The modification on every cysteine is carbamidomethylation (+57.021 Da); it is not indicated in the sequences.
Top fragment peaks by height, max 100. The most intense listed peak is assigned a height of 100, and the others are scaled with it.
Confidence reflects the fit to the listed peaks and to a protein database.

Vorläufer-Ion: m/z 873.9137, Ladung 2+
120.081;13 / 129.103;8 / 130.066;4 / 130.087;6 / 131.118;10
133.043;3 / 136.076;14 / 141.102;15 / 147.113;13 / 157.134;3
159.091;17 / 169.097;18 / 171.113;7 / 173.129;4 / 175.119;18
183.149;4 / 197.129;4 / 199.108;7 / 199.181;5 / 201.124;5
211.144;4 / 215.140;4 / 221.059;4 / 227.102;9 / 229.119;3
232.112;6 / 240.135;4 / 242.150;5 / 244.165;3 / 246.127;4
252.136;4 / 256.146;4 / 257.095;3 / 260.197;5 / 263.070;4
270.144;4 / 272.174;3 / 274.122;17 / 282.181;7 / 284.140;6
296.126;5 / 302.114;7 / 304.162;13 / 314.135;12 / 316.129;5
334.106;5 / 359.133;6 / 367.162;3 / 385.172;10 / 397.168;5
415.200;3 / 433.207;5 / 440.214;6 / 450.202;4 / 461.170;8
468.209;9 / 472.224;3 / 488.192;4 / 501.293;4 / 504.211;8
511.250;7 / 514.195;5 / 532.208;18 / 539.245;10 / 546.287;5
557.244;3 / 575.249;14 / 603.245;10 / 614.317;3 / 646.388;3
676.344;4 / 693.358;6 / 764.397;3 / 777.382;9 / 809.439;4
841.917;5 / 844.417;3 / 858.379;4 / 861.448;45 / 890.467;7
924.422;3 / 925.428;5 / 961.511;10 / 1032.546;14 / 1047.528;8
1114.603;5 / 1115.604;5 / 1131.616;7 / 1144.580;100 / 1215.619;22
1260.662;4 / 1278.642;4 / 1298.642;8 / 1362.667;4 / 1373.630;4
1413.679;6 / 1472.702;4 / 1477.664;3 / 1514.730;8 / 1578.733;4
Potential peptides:
- APTDM[Oxidation]APWPAFIEER - secure, 99%
Modified residues: oxidation on M5 | Elemental formula: C79H115N19O24S | Calculated monoisotopic mass: 1745.8083 Da | Error: +2.6 ppm | Bonds covered: 13 of 14 | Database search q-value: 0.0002 | Protein's organism: Caenorhabditis elegans
Peak annotations: 120.081 (F immonium), 141.102 (a2), 159.091 (W immonium), 169.097 (b2), 171.113 (int(PT-CO)), 175.119 (y1), 199.108 (int(PT)), 242.150 (a3), 252.136 (b3-H2O), 256.146 (int(PW-CO)), 263.070 (int(DM[Oxidation])), 270.144 (b3), 284.140 (int(PW)), 296.126 (int(PTD-H2O)), 304.162 (y2), 314.135 (int(PTD)), 334.106 (int(DM[Oxidation]A)), 367.162 (b4-H2O), 385.172 (b4), 433.207 (y3), 461.170 (int(PTDM[Oxidation])), 468.209 (b5-CH4SO), 504.211 (a5), 514.195 (b5-H2O), 532.208 (b5), 539.245 (b6-CH4SO), 546.287 (y4), 575.249 (a6), 603.245 (b6), 693.358 (y5), 764.397 (y6), 841.917 (p-CH4SO^2), 844.417 (y7-NH3), 861.448 (y7), 1047.528 (y8), 1144.580 (y9), 1215.619 (y10), 1413.679 (y12-CH4SO), 1514.730 (y13-CH4SO), 1578.733 (y13)

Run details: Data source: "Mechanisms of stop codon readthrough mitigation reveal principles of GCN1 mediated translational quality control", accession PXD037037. Organisms in this study: Caenorhabditis elegans and Homo sapiens. Enzyme used for proteolysis: trypsin. Recorded with HCD fragmentation (instrument: Q Exactive HF).